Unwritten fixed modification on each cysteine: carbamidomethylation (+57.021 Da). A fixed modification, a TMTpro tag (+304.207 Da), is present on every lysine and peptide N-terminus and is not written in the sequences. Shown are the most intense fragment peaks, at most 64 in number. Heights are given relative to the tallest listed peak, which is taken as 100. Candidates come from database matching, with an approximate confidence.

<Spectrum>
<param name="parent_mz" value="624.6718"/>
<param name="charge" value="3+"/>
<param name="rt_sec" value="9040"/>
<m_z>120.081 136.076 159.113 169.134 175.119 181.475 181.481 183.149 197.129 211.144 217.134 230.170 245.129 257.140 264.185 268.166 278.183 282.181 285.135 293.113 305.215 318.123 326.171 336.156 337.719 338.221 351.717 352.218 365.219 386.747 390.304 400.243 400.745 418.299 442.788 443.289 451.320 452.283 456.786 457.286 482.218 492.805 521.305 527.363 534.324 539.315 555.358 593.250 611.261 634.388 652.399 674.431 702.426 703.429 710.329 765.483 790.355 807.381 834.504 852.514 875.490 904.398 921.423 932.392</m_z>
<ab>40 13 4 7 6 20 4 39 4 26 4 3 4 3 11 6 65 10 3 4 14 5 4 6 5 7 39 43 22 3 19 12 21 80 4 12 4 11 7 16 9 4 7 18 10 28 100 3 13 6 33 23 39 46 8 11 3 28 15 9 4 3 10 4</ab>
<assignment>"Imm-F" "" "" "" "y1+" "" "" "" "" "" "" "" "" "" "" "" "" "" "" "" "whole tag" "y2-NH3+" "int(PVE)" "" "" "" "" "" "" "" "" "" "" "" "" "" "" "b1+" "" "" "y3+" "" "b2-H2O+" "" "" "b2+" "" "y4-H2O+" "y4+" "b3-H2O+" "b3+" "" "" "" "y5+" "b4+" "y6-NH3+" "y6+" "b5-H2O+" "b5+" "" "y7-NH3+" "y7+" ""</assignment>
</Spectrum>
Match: FSLLSVNPVEFCR
Estimated confidence: 0.99
Other possibilities: none
Modifications: only the fixed ones
Elemental formula: C79[13C]7H135N19[15N]2O23S
Precursor mass error: -0.0 ppm
Bond coverage: 11 of 12
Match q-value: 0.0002
Protein match: Protein angel homolog 2 (Angel2, Q8K1C0)
Residues: 263-275

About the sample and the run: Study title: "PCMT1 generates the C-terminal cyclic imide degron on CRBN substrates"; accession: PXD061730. Organisms in this study: Homo sapiens and Mus musculus. The sample: run type: fraction series; material: hippocampus; tmt channels: wild type and Crbn knockout mice (4 each); fraction: 10. Proteolysis: trypsin. Note that the data were acquired on Orbitrap Eclipse with HCD fragmentation.